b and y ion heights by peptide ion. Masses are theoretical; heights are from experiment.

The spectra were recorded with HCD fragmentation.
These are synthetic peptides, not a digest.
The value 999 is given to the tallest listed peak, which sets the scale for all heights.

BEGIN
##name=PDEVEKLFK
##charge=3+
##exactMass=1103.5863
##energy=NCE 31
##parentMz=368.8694
peak_mz 147.1128 I 829 ann y1
peak_mz 213.0870 I 443 ann b2
peak_mz 294.1812 I 823 ann y2
peak_mz 342.1296 I 999 ann b3
peak_mz 382.2393 I 163 ann y6^2
peak_mz 407.2653 I 655 ann y3
peak_mz 441.1980 I 360 ann b4
peak_mz 504.2740 I 315 ann y8^2
peak_mz 535.3602 I 199 ann y4
peak_mz 570.2406 I 198 ann b5
peak_mz 664.4028 I 351 ann y5
peak_mz 763.4713 I 270 ann y6
END

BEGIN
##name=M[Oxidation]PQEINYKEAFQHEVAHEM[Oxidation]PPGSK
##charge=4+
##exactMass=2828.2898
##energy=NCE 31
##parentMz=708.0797
peak_mz 147.1128 I 363 ann y1
peak_mz 234.1448 I 183 ann y2
peak_mz 245.0954 I 322 ann b2
peak_mz 373.1540 I 332 ann b3
peak_mz 388.2191 I 293 ann y4
peak_mz 449.7080 I 586 ann y8^2
peak_mz 485.2718 I 938 ann y5
peak_mz 502.1966 I 241 ann b4
peak_mz 534.7607 I 260 ann y10^2
peak_mz 599.2820 I 323 ann y11^2
peak_mz 610.7844 I 174 ann b10^2
peak_mz 632.3073 I 330 ann y6
peak_mz 646.6440 I 249 ann y17^3
peak_mz 667.8115 I 866 ann y12^2
peak_mz 690.3231 I 468 ann b17^3
peak_mz 731.8408 I 266 ann y13^2
peak_mz 733.3372 I 328 ann b18^3
peak_mz 739.0128 I 254 ann y19^3
peak_mz 761.3498 I 578 ann y7
peak_mz 805.3750 I 485 ann y14^2
peak_mz 840.8936 I 526 ann y15^2
peak_mz 862.4078 I 600 ann y22^3
peak_mz 894.7587 I 464 ann y23^3
peak_mz 898.4088 I 550 ann y8
peak_mz 905.4149 I 999 ann y16^2
peak_mz 969.4459 I 593 ann y9
END

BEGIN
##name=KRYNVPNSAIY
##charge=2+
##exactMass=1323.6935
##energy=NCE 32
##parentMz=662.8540
peak_mz 182.0812 I 207 ann y1
peak_mz 285.2033 I 26 ann b2
peak_mz 295.1652 I 316 ann y2
peak_mz 379.7190 I 19 ann b6^2
peak_mz 436.7405 I 92 ann b7^2
peak_mz 480.2565 I 287 ann b8^2
peak_mz 515.7751 I 999 ann b9^2
peak_mz 562.3096 I 159 ann b4
peak_mz 572.3171 I 232 ann b10^2
peak_mz 661.3780 I 591 ann b5
peak_mz 664.3301 I 102 ann y6
peak_mz 758.4308 I 21 ann b6
peak_mz 872.4737 I 164 ann b7
peak_mz 959.5057 I 94 ann b8
peak_mz 1030.5428 I 838 ann b9
peak_mz 1143.6270 I 90 ann b10
peak_mz 1196.6058 I 18 ann y10
END

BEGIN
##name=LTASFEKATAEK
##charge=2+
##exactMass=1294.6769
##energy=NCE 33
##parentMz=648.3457
peak_mz 147.1128 I 524 ann y1
peak_mz 215.1390 I 572 ann b2
peak_mz 276.1554 I 120 ann y2
peak_mz 347.1925 I 143 ann y3
peak_mz 373.2082 I 83 ann b4
peak_mz 448.2402 I 169 ann y4
peak_mz 462.2453 I 142 ann y8^2
peak_mz 505.7613 I 401 ann y9^2
peak_mz 519.2773 I 419 ann y5
peak_mz 541.2798 I 790 ann y10^2
peak_mz 591.8037 I 999 ann y11^2
peak_mz 647.3723 I 364 ann y6
peak_mz 776.4149 I 420 ann y7
peak_mz 777.4141 I 228 ann b7
peak_mz 923.4833 I 453 ann y8
peak_mz 949.4989 I 120 ann b9
peak_mz 1010.5153 I 639 ann y9
peak_mz 1020.5360 I 65 ann b10
peak_mz 1081.5524 I 897 ann y10
peak_mz 1149.5786 I 99 ann b11
peak_mz 1182.6001 I 170 ann y11
END